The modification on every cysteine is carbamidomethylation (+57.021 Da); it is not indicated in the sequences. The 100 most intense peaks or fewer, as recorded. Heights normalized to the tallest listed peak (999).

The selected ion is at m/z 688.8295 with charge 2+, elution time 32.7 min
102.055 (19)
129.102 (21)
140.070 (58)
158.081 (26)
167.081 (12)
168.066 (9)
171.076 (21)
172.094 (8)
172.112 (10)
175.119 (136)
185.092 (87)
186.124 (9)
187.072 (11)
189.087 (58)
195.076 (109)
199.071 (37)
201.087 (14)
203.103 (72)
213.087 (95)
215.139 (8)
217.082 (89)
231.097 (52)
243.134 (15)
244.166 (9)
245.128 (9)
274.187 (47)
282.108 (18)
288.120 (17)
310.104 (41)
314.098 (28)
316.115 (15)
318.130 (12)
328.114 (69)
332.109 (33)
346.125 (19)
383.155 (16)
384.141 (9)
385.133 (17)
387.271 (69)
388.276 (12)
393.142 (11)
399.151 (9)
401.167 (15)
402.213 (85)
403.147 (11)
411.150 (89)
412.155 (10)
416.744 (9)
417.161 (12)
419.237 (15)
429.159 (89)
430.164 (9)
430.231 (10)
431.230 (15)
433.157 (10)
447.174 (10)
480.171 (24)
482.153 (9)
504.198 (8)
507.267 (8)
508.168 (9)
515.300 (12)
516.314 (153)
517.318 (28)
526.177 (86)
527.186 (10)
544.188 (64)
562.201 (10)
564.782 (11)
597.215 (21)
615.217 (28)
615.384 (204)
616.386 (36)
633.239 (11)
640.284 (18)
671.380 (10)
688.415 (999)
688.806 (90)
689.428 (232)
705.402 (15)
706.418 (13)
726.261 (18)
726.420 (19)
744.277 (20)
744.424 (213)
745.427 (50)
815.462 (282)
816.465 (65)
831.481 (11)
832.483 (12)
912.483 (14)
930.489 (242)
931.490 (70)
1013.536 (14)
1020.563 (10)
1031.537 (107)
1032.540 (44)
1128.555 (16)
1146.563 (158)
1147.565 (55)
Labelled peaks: 175.12 y(1) +R, 274.19 y(2) +V, 387.27 y(3) +L, 516.31 y(4) +E, 615.38 y(5) +V, 744.42 y(6) +E, 815.46 y(7) +A, 930.49 y(8) +D, 1031.54 y(9) +T, 1146.56 y(10) +D, 231.10 b(2) +ET, 346.13 b(3) +D, 447.17 b(4) +T, 562.20 b(5) +D, 633.24 b(6) +A, 726.42 y(6)-18, 912.48 y(8)-18, 507.27 y(9)-18^2+, 1128.56 y(10)-18, 564.78 y(10)-18^2+, 213.09 b(2)-18, 328.11 b(3)-18, 429.16 b(4)-18, 544.19 b(5)-18, 102.06 a(1), 203.10 a(2), 318.13 a(3), 187.07 int(DA), 189.09 int(TD-28), 199.07 int(TD-18), 201.09 int(AE), 215.14 int(EL-28), 217.08 int(TD), 243.13 int(EL), 288.12 int(TDA), 314.10 int(DTD-18), 316.12 int(DAE), 332.11 int(DTD), 403.15 int(DTDA), 417.16 int(TDAE), 433.16 int(TDTD), 388.28 y(3) M+1, 430.16 b(4)-18 M+1, 517.32 y(4) M+1, 616.39 y(5) M+1, 745.43 y(6) M+1, 816.47 y(7) M+1, 931.49 y(8) M+1, 1032.54 y(9) M+1, 1147.57 y(10) M+1
ID: ETDTDAEVELVR - near certain
Modified residues: none
Molecular formula: C56H93N15O25
Share of listed intensity explained: 55%
Backbone bonds with an ion: 10 of 11
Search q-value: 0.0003
Source protein: C-1-tetrahydrofolate synthase, cytoplasmic (PSYICH_LOCUS15104, A0A9P0GLG2)
Position in protein: 790-801
Neutral mass: 1375.644 Da

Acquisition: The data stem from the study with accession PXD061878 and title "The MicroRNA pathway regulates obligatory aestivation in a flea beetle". Sample origin: Psylliodes chrysocephalus. Sample conditions: material: whole body, adult females (pool of 4). Protease: trypsin. Spectra from Q Exactive, fragmentation method HCD.